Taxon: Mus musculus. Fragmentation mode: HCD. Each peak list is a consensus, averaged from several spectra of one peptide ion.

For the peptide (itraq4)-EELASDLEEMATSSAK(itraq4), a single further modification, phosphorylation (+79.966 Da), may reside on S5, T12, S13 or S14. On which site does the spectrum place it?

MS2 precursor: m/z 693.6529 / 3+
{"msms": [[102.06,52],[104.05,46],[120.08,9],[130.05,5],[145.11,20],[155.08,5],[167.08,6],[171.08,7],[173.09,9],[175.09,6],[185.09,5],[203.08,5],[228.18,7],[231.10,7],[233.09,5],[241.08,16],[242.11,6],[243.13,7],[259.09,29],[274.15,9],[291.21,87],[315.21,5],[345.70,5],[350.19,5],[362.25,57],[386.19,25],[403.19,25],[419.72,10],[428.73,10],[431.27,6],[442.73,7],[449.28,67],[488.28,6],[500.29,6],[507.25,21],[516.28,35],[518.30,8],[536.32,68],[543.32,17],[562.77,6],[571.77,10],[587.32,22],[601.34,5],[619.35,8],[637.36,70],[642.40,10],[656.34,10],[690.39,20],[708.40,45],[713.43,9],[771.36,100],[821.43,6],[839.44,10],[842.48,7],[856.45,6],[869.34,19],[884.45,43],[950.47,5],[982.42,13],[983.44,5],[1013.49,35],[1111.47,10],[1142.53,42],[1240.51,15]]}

A fit to y5 at 637.36, y6 at 708.40 and b6 at 869.34 is obtained with S5 and not with T12. The evidence from y4 at 536.32, y5 at 637.36 and y6 at 708.40 fits S5 and not S13. It is S5, and not S14, that fits y3 at 449.28, y4 at 536.32 and y5 at 637.36. It sits on S5: (itraq4)-EELAS(ph)DLEEMATSSAK(itraq4).

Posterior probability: 0.99
Ion assignments:
mz,ion
291.21,y1
362.25,y2
449.28,y3
536.32,y4
637.36,y5
708.40,y6
839.44,y7
274.15,b1
403.19,b2
516.28,b3
587.32,b4
869.34,b6
982.42,b7
1111.47,b8
1240.51,b9
431.27,y3-H2O
518.30,y4-H2O
619.35,y5-H2O
690.39,y6-H2O
345.70,y6-H2O++
821.43,y7-H2O
950.47,y8-H2O
656.34,b5-H3PO4
771.36,b6-H3PO4
884.45,b7-H3PO4
1013.49,b8-H3PO4
1142.53,b9-H3PO4
488.28,a3
155.08,int AT-H2O
173.09,int AT
175.09,int MA-CO
203.08,int MA
231.10,int EE-CO
241.08,int EE-H2O
243.13,int EL
259.09,int EE
102.06,imm(E)
104.05,imm(M)
145.11,tag ion
983.44,b7 M+1